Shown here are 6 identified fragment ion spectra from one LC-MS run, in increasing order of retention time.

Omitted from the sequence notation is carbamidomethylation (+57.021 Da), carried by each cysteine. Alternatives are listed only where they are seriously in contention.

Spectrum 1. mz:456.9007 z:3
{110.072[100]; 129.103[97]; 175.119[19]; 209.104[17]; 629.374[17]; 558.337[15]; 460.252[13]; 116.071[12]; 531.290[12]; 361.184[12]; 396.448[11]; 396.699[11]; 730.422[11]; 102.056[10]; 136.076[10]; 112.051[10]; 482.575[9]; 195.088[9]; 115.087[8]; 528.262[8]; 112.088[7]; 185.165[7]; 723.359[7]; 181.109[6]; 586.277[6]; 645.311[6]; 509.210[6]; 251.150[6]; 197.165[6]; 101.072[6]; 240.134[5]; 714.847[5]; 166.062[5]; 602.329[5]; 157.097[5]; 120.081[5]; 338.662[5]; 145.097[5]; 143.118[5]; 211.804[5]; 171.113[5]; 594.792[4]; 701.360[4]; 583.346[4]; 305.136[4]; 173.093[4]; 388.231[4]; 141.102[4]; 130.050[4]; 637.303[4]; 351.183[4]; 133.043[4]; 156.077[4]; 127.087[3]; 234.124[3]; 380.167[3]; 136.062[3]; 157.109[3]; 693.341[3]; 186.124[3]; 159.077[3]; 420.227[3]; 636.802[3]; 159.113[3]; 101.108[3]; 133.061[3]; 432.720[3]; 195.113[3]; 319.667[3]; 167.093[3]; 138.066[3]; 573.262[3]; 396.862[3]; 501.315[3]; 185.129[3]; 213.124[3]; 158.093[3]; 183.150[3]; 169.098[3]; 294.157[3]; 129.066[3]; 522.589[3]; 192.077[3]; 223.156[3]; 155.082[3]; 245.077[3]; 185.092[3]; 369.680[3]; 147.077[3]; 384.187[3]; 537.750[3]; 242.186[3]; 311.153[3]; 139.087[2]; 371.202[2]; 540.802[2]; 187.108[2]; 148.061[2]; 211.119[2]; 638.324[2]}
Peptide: KAHSVDEAAVARD (confidence 0.90)
Calculated mass: 1367.6793 Da; Error: +0.7 ppm; Order taken from the database: K1-D6, A11-D13
Ions assigned: 361.184: y3, 460.252: y4, 531.290: y5, 602.329: y6, 638.324: b6, 319.667: b6++, 384.187: b7++, 311.153: b6-NH3++, 101.108: a1, 102.056: immonium E, 110.072: immonium H, 112.088: immonium R-NH3

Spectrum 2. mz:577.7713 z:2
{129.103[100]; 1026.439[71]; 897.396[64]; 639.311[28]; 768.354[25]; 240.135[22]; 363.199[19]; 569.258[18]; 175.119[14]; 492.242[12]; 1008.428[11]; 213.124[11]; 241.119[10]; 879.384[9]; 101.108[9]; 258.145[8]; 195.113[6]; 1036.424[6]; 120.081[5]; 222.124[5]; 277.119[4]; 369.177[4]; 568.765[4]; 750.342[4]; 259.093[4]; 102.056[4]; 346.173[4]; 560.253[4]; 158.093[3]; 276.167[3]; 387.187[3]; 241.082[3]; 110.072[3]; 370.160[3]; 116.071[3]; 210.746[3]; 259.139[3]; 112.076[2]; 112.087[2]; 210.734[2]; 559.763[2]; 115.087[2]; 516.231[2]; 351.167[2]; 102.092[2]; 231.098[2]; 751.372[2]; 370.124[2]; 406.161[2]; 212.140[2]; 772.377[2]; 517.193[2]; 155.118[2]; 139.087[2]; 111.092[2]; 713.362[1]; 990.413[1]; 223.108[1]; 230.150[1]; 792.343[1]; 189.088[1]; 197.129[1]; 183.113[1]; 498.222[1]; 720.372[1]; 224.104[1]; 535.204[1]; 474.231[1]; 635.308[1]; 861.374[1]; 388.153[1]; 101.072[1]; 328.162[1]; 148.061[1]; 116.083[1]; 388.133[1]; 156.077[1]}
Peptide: KEEEFESTR (confidence 0.99)
Calculated mass: 1153.5251 Da; Error: +2.5 ppm; Order taken from the database: none
Ions assigned: 175.119: y1, 276.167: y2, 363.199: y3, 492.242: y4, 639.311: y5, 768.354: y6, 897.396: y7, 1026.439: y8, 258.145: b2, 387.187: b3, 516.231: b4, 792.343: b6, 158.093: y1-NH3, 259.139: y2-NH3, 346.173: y3-NH3, 474.231: y4-H2O, 750.342: y6-H2O, 1008.428: y8-H2O, 240.135: b2-H2O, 241.119: b2-NH3, 369.177: b3-H2O, 370.160: b3-NH3, 498.222: b4-H2O, 101.108: a1, 230.150: a2, 568.765: prec-H2O++, 569.258: prec-NH3++, 189.088: int. ST, 231.098: int. EE-CO, 241.082: int. EE-H2O, 259.093: int. EE, 277.119: int. EF, 370.124: int. EEE-H2O, 388.133: int. EEE, 388.153: int. EEF-H2O, 406.161: int. EEF, 535.204: int. EEEF, 102.056: immonium E, 112.087: immonium R-NH3, 120.081: immonium F

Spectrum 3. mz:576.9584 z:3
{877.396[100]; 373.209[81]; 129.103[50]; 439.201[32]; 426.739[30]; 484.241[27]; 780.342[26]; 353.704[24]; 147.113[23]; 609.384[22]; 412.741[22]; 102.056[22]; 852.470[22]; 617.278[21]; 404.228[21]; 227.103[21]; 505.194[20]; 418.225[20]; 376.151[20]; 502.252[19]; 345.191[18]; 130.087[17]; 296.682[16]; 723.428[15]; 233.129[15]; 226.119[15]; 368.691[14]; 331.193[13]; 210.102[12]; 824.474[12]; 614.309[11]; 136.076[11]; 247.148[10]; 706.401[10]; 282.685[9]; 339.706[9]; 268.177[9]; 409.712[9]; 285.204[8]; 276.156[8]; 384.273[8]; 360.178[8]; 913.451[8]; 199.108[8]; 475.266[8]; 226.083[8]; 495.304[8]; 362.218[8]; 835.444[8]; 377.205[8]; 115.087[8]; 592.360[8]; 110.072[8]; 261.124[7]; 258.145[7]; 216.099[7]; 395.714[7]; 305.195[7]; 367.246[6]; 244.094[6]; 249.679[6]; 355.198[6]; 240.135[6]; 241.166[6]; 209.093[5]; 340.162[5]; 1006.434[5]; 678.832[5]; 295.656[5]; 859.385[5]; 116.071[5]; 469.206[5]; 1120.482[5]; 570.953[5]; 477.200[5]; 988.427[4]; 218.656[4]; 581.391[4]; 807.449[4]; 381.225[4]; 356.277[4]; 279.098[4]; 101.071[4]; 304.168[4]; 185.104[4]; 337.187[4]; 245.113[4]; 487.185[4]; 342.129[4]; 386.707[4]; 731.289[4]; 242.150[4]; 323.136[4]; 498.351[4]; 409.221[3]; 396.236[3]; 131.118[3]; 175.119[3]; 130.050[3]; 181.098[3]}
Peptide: KRVPQNEPYDEPEK (confidence 0.99)
Calculated mass: 1727.8479 Da; Error: +3.2 ppm; Order taken from the database: K1-R2
Ions assigned: 147.113: y1, 276.156: y2, 373.209: y3, 502.252: y4, 617.278: y5, 780.342: y6, 877.396: y7, 439.201: y7++, 1006.434: y8, 1120.482: y9, 285.204: b2, 384.273: b3, 241.166: b4++, 609.384: b5, 305.195: b5++, 723.428: b6, 362.218: b6++, 852.470: b7, 426.739: b7++, 475.266: b8++, 614.309: b10++, 678.832: b11++, 129.103: y1-H2O, 130.087: y1-NH3, 258.145: y2-H2O, 355.198: y3-H2O, 484.241: y4-H2O, 859.385: y7-H2O, 988.427: y8-H2O, 268.177: b2-NH3, 367.246: b3-NH3, 592.360: b5-NH3, 296.682: b5-NH3++, 706.401: b6-NH3, 353.704: b6-NH3++, 835.444: b7-NH3, 418.225: b7-NH3++, 356.277: a3, 581.391: a5, 824.474: a7, 570.953: prec-H2O+++, 199.108: int. EP-CO, 209.093: int. EP-H2O, 216.099: int. NE-CO, 226.083: int. NE-H2O, 226.119: int. PQ, 227.103: int. EP, 233.129: int. PY-CO, 244.094: int. NE, 261.124: int. PY, 279.098: int. YD, 340.162: int. PQN, 342.129: int. DEP, 376.151: int. PYD, 469.206: int. PQNE, 505.194: int. EPYD, 731.289: int. PYDEPE, 101.071: immonium Q, 102.056: immonium E, 136.076: immonium Y

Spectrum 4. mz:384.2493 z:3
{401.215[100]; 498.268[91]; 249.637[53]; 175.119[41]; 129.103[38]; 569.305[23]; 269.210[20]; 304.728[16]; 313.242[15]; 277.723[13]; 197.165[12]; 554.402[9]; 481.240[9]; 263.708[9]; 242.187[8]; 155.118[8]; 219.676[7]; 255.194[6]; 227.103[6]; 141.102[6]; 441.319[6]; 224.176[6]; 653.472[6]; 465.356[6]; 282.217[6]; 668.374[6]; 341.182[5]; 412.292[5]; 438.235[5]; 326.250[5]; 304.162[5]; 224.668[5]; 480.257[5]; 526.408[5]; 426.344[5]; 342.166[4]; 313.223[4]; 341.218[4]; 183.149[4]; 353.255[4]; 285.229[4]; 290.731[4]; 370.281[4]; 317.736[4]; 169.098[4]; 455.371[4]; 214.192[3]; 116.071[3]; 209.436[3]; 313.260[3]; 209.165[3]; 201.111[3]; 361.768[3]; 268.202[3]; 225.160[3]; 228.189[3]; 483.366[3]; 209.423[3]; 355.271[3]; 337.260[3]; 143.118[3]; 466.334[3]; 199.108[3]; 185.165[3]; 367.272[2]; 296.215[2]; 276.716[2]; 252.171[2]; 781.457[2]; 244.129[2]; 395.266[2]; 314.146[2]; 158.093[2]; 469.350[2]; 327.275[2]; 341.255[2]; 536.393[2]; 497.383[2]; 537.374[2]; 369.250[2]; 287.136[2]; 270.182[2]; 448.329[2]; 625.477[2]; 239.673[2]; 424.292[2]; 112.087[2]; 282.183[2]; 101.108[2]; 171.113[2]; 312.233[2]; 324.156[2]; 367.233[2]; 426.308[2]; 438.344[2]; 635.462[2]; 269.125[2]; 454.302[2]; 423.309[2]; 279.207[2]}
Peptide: KIKIVAPPER (confidence 0.99)
Calculated mass: 1149.7234 Da; Error: +2.3 ppm; Order taken from the database: K1-I2
Ions assigned: 175.119: y1, 304.162: y2, 401.215: y3, 201.111: y3++, 498.268: y4, 249.637: y4++, 569.305: y5, 668.374: y6, 781.457: y7, 242.187: b2, 370.281: b3, 483.366: b4, 653.472: b6, 424.292: b8++, 158.093: y1-NH3, 287.136: y2-NH3, 480.257: y4-H2O, 481.240: y4-NH3, 224.176: b2-H2O, 225.160: b2-NH3, 353.255: b3-NH3, 465.356: b4-H2O, 635.462: b6-H2O, 101.108: a1, 214.192: a2, 455.371: a4, 625.477: a6, 141.102: int. AP-CO, 143.118: int. VA-CO, 169.098: int. AP, 171.113: int. VA, 199.108: int. PE-CO, 227.103: int. PE, 324.156: int. PPE, 341.255: int. KIV, 355.271: int. IKI, 412.292: int. KIVA, 112.087: immonium R-NH3

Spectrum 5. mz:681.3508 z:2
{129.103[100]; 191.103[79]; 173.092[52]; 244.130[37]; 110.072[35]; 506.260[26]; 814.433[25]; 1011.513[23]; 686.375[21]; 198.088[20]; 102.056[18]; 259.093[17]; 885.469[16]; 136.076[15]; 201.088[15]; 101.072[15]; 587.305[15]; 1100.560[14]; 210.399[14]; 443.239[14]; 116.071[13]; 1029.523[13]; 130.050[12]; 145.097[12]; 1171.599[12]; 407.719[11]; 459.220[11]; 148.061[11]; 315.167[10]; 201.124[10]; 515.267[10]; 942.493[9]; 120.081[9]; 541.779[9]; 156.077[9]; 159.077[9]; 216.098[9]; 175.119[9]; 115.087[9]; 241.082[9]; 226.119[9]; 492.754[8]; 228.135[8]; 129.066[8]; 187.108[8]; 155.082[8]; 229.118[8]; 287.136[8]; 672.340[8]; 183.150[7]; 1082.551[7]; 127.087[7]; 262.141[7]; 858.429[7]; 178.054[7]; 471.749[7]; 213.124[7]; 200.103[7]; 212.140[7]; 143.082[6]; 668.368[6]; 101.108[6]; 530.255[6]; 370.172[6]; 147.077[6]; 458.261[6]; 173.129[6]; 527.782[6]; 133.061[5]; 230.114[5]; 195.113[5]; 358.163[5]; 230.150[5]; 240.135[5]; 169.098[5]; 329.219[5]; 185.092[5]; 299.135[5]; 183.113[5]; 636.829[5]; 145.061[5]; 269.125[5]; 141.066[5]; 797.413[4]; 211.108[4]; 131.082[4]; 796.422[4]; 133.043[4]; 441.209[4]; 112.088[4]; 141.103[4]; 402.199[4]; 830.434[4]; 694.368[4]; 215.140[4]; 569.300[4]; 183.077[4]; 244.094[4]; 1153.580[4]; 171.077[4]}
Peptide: KTVEEVQAGSAATA (confidence 0.99)
Calculated mass: 1360.6834 Da; Error: +2.7 ppm; Order taken from the database: K1-T2
Ions assigned: 191.103: y2, 262.141: y3, 230.150: b2, 329.219: b3, 458.261: b4, 587.305: b5, 686.375: b6, 814.433: b7, 407.719: b7++, 885.469: b8, 443.239: b8++, 942.493: b9, 471.749: b9++, 1029.523: b10, 515.267: b10++, 1100.560: b11, 1171.599: b12, 636.829: b13++, 173.092: y2-H2O, 244.130: y3-H2O, 315.167: y4-H2O, 402.199: y5-H2O, 459.220: y6-H2O, 530.255: y7-H2O, 212.140: b2-H2O, 213.124: b2-NH3, 569.300: b5-H2O, 668.368: b6-H2O, 796.422: b7-H2O, 797.413: b7-NH3, 1011.513: b10-H2O, 506.260: b10-H2O++, 1082.551: b11-H2O, 541.779: b11-H2O++, 1153.580: b12-H2O, 101.108: a1, 672.340: prec-H2O++, 115.087: int. AA-CO, 129.066: int. AG, 131.082: int. SA-CO, 141.066: int. SA-H2O, 143.082: int. AA, 145.061: int. GS, 159.077: int. SA, 173.129: int. TV-CO, 183.113: int. TV-H2O, 198.088: int. AGS-H2O, 200.103: int. QA, 201.124: int. TV, 211.108: int. VE-H2O, 216.098: int. AGS, 228.135: int. VQ, 229.118: int. VE, 230.114: int. SAA, 241.082: int. EE-H2O, 259.093: int. EE, 287.136: int. AGSA, 358.163: int. VEE, 101.072: immonium Q, 102.056: immonium E

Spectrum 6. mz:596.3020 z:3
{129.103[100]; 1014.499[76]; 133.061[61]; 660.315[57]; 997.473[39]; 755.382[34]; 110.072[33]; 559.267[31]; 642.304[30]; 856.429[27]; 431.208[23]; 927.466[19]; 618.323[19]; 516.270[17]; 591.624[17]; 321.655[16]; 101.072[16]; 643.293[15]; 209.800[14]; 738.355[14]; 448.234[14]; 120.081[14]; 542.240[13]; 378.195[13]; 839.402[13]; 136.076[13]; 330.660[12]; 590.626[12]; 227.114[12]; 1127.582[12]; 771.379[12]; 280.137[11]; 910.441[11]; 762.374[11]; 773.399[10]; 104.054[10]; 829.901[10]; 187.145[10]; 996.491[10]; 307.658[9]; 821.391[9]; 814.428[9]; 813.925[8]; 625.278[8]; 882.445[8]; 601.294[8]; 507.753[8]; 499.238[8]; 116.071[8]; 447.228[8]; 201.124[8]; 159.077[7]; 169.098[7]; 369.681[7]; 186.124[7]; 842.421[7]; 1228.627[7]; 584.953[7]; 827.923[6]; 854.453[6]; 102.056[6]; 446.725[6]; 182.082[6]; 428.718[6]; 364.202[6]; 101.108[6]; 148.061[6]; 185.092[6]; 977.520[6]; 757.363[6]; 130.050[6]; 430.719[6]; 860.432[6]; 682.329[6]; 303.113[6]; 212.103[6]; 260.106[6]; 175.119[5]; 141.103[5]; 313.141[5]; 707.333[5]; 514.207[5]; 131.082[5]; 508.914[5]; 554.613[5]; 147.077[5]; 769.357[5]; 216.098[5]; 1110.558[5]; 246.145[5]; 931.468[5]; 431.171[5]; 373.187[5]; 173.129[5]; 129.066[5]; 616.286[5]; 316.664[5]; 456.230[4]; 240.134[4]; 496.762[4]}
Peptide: KGGGMQTISATHRESLN (confidence 0.99)
Calculated mass: 1785.8792 Da; Error: +2.8 ppm; Order taken from the database: G3-M5, R13-S15
Ions assigned: 133.061: y1, 246.145: y2, 618.323: y5, 755.382: y6, 378.195: y6++, 856.429: y7, 428.718: y7++, 927.466: y8, 1014.499: y9, 507.753: y9++, 1127.582: y10, 1228.627: y11, 829.901: y16++, 186.124: b2, 431.208: b5, 559.267: b6, 280.137: b6++, 660.315: b7, 330.660: b7++, 773.399: b8, 860.432: b9, 430.719: b9++, 931.468: b10, 771.379: b15++, 827.923: b16++, 601.294: y5-NH3, 738.355: y6-NH3, 369.681: y6-NH3++, 839.402: y7-NH3, 910.441: y8-NH3, 996.491: y9-H2O, 997.473: y9-NH3, 499.238: y9-NH3++, 1110.558: y10-NH3, 821.391: y16-NH3++, 169.098: b2-NH3, 542.240: b6-NH3, 642.304: b7-H2O, 643.293: b7-NH3, 321.655: b7-H2O++, 842.421: b9-H2O, 762.374: b15-H2O++, 101.108: a1, 590.626: prec-NH3+++, 131.082: int. SA-CO, 159.077: int. SA, 173.129: int. IS-CO, 201.124: int. IS, 260.106: int. MQ, 303.113: int. GGGM, 373.187: int. RES, 101.072: immonium Q, 102.056: immonium E, 104.054: immonium M, 110.072: immonium H

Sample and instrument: Sample from Macrostomum lignano. Experimental condition: strain: DV1; material: tail tissue; extract: deglycosylated. Cleavage enzyme: Lys-N. Spectra from Q Exactive, fragmentation method HCD.